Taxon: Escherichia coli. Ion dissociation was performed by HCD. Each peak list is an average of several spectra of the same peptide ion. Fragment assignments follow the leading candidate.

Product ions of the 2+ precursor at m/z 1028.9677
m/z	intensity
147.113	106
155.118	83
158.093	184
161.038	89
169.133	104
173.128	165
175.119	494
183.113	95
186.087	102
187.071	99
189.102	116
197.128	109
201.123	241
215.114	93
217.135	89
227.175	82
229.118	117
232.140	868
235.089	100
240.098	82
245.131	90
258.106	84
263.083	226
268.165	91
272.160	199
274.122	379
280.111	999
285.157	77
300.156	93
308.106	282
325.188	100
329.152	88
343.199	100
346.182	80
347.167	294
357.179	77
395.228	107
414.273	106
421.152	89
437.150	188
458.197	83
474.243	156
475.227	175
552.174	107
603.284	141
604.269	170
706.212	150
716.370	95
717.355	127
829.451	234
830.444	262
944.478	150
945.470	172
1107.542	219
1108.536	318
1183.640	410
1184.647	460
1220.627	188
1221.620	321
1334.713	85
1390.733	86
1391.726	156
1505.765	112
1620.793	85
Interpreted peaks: [(175.119, "y1 +R"), (232.140, "y2 +G"), (347.167, "y3 +N(+0.98)"), (475.227, "y4 +Q"), (604.269, "y5 +E"), (717.355, "y6 +L"), (830.444, "y7 +L"), (945.470, "y8 +D"), (1108.536, "y9 +Y"), (1221.620, "y10 +L"), (1334.713, "y11 +L"), (1391.726, "y12 +G"), (1505.765, "y13 +N"), (1620.793, "y14 +D"), (308.106, "b2 +C(+57.02)F"), (437.150, "b3 +E"), (552.174, "b4 +D"), (158.093, "y1-NH3"), (215.114, "y2-NH3"), (329.152, "y3-H2O"), (458.197, "y4-NH3"), (706.212, "b6-NH3"), (280.111, "a2"), (201.123, "int. DL-CO"), (227.175, "int. LL"), (229.118, "int. DL"), (240.098, "int. EQ-H2O"), (258.106, "int. EQ"), (285.157, "int. NGL")]
Proposed sequence: C(+57.02)FEDNGLLYDLLEQN(+0.98)GR, confident
Elemental formula: C88H133N23O32S
Matched intensity: 56%
Backbone bonds with an ion: 15 of 16
Protein's organism: Escherichia coli
Residues whose order the peaks leave open: C1-F2